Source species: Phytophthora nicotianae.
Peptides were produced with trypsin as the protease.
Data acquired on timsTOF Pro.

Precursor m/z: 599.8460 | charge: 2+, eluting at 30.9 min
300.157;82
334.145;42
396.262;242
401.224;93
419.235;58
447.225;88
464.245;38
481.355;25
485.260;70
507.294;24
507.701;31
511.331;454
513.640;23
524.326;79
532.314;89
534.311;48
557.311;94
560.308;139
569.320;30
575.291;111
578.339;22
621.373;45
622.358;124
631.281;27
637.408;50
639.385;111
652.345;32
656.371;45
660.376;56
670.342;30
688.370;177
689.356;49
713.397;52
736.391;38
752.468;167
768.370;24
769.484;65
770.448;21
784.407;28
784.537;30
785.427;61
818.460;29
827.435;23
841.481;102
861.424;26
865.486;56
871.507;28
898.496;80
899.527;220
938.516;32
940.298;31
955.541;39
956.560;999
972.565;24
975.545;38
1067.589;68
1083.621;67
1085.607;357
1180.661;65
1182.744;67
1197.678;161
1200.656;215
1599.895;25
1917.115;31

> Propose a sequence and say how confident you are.
IEGFLQPLGKP (confidence 0.99)

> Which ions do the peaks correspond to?
300.157  b3
396.262  y4-H2O
447.225  b4
511.331  y5
532.314  a5
560.308  b5
622.358  y6-NH3
639.385  y6
660.376  a6
688.370  b6
752.468  y7
785.427  b7
898.496  b8
899.527  y8
938.516  b9-NH3
955.541  b9
956.560  y9
1067.589  y10-H2O
1083.621  b10
1085.607  y10

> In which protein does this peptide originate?
Tyrosine-protein kinase ephrin type A/B receptor-like domain-containing protein (L915_13536, W2GF76), residues 539 to 549 (shared; other genes: 6).

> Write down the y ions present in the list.
y5, y6, y7, y8, y9 and y10.